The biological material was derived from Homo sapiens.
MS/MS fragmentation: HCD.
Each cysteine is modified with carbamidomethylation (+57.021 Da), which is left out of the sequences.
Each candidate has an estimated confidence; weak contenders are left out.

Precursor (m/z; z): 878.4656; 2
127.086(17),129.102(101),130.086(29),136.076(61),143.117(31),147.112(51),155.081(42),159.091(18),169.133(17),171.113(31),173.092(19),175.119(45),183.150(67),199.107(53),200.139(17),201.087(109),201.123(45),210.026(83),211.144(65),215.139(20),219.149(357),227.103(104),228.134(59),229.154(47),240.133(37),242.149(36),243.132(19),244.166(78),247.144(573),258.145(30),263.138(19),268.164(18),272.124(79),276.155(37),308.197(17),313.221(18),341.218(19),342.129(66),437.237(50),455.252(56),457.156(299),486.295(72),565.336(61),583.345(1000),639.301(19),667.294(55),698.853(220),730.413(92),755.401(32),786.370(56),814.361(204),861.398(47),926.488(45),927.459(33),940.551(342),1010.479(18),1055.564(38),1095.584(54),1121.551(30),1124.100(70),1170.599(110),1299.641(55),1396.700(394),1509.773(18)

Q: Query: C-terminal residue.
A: Lysine (K).

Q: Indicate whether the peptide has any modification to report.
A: No, none to report.

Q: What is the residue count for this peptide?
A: It has 15 residues.

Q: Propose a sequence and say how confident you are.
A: VFIPEDDPLFPPIEK
Estimated probability: 0.99

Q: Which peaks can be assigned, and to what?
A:
129.10	y(1)-H2O
130.09	y(1)-NH3
147.11	y(1)
183.15	internal IP-CO
199.11	internal PE-CO
211.14	internal IP
215.14	internal IE-CO
219.15	a(2)
227.10	internal PE
243.13	internal IE
247.14	b(2)
258.15	y(2)-H2O
276.16	y(2)
308.20	internal PPI
342.13	internal PED
437.24	internal PPIE
457.16	internal PEDD
486.30	y(4)
565.34	y(5)-H2O
583.35	y(5)
667.29	internal PEDDPL
698.85	y(12) 2+
730.41	y(6)
755.40	y(13) 2+
940.55	y(8)
1055.56	y(9)
1170.60	y(10)
1299.64	y(11)
1396.70	y(12)
1509.77	y(13)